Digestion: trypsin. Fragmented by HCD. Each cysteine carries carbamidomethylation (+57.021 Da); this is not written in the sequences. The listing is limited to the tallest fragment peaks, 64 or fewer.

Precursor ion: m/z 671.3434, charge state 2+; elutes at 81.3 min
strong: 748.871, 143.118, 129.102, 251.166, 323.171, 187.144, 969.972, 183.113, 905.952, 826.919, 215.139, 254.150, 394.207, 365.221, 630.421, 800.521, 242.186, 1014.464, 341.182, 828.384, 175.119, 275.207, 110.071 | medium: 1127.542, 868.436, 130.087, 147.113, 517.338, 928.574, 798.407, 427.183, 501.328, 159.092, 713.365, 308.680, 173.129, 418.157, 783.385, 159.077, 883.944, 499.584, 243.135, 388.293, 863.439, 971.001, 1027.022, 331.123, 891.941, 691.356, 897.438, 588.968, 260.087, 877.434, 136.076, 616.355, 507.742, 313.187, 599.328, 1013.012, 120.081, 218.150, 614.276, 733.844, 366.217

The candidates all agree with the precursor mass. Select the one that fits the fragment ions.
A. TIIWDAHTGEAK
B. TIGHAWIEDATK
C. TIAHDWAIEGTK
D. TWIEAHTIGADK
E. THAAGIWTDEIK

Candidate A: TIIWDAHTGEAK.

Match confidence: high
Labelled peaks: immonium H 110.071; y1-H2O 129.102; y1-NH3 130.087; y1 147.113; immonium W 159.092; a2 187.144; b2 215.139; y2 218.150; y9^2 507.742; y7 713.365; y8 828.384; y9 1014.464; y10 1127.542